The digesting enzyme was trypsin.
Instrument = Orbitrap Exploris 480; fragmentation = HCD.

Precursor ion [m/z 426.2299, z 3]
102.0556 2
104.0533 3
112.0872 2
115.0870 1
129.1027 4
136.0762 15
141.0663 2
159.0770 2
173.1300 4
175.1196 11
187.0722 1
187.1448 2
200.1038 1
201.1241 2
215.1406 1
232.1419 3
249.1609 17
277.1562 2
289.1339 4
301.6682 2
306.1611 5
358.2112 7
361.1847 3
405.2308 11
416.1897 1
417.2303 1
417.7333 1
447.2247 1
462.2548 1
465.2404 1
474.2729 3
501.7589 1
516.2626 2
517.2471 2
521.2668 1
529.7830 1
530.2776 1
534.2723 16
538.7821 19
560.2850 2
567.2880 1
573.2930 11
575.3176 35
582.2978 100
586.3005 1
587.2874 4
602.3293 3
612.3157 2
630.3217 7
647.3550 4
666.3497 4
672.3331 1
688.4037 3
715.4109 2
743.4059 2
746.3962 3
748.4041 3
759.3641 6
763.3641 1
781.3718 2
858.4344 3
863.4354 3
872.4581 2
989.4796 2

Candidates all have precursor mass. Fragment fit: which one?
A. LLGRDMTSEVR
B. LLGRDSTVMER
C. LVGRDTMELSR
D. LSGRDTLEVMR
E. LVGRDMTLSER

The answer is D, LSGRDTLEVMR.

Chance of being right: 99%
Fragment matches: y_1+ 175.12; y_2+ 306.16; y_3+ 405.23; y_4+ 534.27; y_5+ 647.36; y_6+ 748.40; y_7+ 863.44; y_9++ 538.78; y_10++ 582.30; b_2+ 201.12; b_6+ 630.32; b_7+ 743.41; b_8+ 872.46; y_2-NH3+ 289.13; y_4-H2O+ 516.26; y_4-NH3+ 517.25; y_8-NH3++ 501.76; y_9-H2O++ 529.78; y_10-H2O++ 573.29; b_6-H2O+ 612.32; a_2+ 173.13; a_6+ 602.33; a_7+ 715.41; TL-CO internal 187.14; TL internal 215.14; SGRD internal 416.19; immonium E 102.06; immonium M 104.05; immonium R-NH3 112.09